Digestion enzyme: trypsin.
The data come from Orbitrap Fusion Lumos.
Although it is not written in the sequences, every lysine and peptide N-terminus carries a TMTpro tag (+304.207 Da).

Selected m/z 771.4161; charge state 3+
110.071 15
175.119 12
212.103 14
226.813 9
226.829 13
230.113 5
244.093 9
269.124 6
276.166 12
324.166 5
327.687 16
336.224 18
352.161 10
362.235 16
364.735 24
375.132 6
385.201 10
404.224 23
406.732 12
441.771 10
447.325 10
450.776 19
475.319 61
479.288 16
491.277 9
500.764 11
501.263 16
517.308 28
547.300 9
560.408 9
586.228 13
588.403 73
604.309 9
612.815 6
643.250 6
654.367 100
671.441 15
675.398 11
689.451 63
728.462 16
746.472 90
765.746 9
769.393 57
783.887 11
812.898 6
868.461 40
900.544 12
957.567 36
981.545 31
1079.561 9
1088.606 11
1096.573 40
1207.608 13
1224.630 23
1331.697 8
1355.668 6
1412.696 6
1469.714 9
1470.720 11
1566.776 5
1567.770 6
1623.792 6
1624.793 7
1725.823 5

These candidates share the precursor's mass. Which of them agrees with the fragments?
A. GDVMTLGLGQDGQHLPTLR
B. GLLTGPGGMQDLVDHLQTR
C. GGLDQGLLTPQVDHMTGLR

Option B. Matches among the b and y ions: 2 for A, 29 for B and 3 for C.

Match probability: 0.99
Matched peaks: 654.367 [y5], 746.472 [b5], 588.403 [b3], 689.451 [b4], 475.319 [b2], 769.393 [y6], 868.461 [y7], 1096.573 [y9], 957.567 [b8], 981.545 [y8], 517.308 [y4], 1224.630 [y10], 404.224 [y3], 327.687 [y5 2+], 728.462 [b5-H2O], 362.235 [b1], 671.441 [b4-H2O], 110.071 [Imm-H], 212.103 [internal GPG], 1207.608 [y10-NH3], 586.228 [internal PGGMQD], 900.544 [b7], 175.119 [y1], 276.166 [y2], 1088.606 [b9], 783.887 [y14 2+], 1470.720 [y13 iso1], 447.325 [a2], 352.161 [internal VDH], 385.201 [y6 2+], 491.277 [y8 2+], 560.408 [a3], 765.746 [precursor-NH3 3+], 604.309 [y10-NH3 2+], 244.093 [internal QD], 1469.714 [y13], 1331.697 [b11], 1624.793 [y15 iso1], 1412.696 [y12], 375.132 [internal MQD], 1355.668 [y11], 1567.770 [y14 iso1], 612.815 [y10 2+], 269.124 [internal GPGG], 1623.792 [y15], 1566.776 [y14], 230.113 [internal QT]